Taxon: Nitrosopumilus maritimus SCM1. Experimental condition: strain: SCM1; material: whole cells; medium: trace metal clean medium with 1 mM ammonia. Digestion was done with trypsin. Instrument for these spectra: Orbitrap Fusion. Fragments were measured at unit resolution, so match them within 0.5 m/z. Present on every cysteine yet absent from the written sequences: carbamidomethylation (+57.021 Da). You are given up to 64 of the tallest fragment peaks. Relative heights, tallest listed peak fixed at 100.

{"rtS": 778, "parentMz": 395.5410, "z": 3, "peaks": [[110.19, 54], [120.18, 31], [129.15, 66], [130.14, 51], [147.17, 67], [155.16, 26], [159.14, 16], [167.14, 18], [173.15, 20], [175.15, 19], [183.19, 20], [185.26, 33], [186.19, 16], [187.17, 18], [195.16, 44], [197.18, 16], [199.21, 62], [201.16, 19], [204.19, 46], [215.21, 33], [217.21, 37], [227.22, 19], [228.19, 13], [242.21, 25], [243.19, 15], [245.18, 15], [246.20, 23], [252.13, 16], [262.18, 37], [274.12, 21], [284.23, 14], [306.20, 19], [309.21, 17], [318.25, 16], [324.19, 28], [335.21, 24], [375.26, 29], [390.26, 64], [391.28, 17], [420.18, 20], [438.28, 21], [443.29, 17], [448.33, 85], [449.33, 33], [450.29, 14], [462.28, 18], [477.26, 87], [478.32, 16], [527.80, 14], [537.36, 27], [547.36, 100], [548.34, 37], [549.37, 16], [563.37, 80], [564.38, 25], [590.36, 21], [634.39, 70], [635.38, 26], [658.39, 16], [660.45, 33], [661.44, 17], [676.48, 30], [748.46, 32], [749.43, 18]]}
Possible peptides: {"LEGHNPFGSVK": "99%"}
PTMs: none
Theoretical neutral mass: 1183.5986 Da
Error: +2.2 ppm
Matched intensity: 27%
Bonds covered: 7 of 10
Protein match: Pyridoxal-5'-phosphate-dependent protein beta subunit (Nmar_0670, A9A477)
Protein positions: 35-45
Order not fixed by the main ion series: L1-G3, G8-S9
Fragment ions: 634.39 is y6, 147.17 is y1, 129.15 is y1-H2O, 390.26 is y4, 110.19 is H immonium, 215.21 is a2, 748.46 is y7, 120.18 is F immonium, 537.36 is y5, 635.38 is y6+i, 246.20 is y2, 749.43 is y7+i, 443.29 is y8(2+), 391.28 is y4+i